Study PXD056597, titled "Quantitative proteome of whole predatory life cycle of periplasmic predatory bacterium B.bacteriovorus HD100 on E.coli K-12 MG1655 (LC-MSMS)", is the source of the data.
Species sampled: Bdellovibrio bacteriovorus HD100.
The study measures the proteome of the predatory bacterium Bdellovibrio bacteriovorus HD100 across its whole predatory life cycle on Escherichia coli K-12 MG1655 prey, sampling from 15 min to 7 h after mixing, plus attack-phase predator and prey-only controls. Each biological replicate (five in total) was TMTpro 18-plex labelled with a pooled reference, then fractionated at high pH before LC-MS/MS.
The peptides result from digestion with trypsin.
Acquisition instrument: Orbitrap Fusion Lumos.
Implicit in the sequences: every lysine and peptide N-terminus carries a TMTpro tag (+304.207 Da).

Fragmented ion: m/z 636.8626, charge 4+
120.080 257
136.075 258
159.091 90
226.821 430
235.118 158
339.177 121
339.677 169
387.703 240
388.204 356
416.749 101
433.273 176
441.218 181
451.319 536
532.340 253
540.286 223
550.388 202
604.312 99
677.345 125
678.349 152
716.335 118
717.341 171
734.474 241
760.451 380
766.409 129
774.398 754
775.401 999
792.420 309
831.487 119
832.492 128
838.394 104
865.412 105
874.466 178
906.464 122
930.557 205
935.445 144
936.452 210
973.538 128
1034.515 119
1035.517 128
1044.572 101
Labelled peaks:
y1 +K 451.319
y2 +V 550.388
y4 +PS 734.474
b1 +Q 433.273
b2 +V 532.340
b4 +LD 760.451
b6 +LG 930.557
y5-17 831.487
imm F 120.080
imm Y 136.075
y5-17 isotope 832.492
Best candidate: QVLDLGYQFQSINPSVK
Match confidence: fairly confident
Lower-ranked matches: none in contention
PTMs: only the fixed ones | Theoretical neutral mass: 2543.4245 Da | Intensity explained: 31% | Backbone bonds with an ion: 7 of 16 | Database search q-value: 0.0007 | Protein match: Uncharacterized protein (Bd1584, Q6MMP2) | Residues: 159-175 | Neutral mass: 2543.421 Da | Residues whose order the peaks leave open: L3-D4, L5-G6, Y7-N13, P14-S15